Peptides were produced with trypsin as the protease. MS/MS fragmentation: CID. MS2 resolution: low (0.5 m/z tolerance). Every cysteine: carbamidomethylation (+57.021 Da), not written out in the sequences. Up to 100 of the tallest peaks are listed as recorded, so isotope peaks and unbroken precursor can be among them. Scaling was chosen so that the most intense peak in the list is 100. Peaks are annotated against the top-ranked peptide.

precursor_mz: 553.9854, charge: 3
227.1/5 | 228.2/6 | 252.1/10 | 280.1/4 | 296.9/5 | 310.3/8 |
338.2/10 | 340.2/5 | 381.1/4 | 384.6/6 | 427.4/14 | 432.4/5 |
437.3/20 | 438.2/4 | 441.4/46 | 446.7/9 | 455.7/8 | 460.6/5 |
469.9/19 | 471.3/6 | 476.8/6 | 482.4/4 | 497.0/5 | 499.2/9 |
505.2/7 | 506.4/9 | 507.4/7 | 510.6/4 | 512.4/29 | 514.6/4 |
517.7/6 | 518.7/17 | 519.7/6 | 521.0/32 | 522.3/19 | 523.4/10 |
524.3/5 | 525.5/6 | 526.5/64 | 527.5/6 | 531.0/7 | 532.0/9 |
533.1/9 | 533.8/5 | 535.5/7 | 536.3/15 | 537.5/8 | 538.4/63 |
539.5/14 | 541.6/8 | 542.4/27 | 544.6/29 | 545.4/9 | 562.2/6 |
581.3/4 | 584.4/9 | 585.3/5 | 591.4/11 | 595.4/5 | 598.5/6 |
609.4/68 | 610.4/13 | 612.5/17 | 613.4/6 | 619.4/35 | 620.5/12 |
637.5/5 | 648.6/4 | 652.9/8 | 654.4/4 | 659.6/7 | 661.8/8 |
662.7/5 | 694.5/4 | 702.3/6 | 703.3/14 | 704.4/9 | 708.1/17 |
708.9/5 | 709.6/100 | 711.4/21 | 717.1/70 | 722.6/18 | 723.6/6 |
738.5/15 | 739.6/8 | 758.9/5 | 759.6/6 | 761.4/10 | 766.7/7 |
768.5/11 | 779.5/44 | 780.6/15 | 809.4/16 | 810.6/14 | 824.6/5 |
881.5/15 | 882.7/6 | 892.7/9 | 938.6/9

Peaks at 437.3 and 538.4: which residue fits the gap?
Gap 101.1: threonine (T), residue mass 101.0.

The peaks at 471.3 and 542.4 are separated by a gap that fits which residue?
The step is 71.1; alanine (A) has residue mass 71.0 and matches it.

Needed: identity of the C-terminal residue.
It is arginine (R).

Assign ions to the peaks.
228.2 b2 | 338.2 y2 | 437.3 y3 | 438.2 y3 isotope | 441.4 b8++ | 469.9 b9++ | 471.3 b4 | 521.0 y14+++ | 526.5 b10++ | 538.4 y4 | 539.5 y4 isotope | 542.4 b5 | 591.4 y5-H2O | 595.4 y11++ | 609.4 y5 | 610.4 y5 isotope | 612.5 b12++ | 652.9 b13-H2O++ | 659.6 y12++ | 717.1 y13++ | 722.6 y6 | 723.6 y6 isotope | 768.5 b7 | 779.5 y7 | 780.6 y7 isotope | 881.5 b8 | 882.7 b8 isotope | 892.7 y8 | 938.6 b9

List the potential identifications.
VKDKAPEIGLATVYR
Match probability: 99%

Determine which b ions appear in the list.
b2, b4, b5, b7, b8, b9, b10 and b12.

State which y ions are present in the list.
y2, y3, y4, y5, y6, y7, y8, y11, y12, y13 and y14.

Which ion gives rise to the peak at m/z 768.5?
The peak at m/z 768.5 is the ion b7, which here means the first 7 residues (VKDKAPE), charge 1+.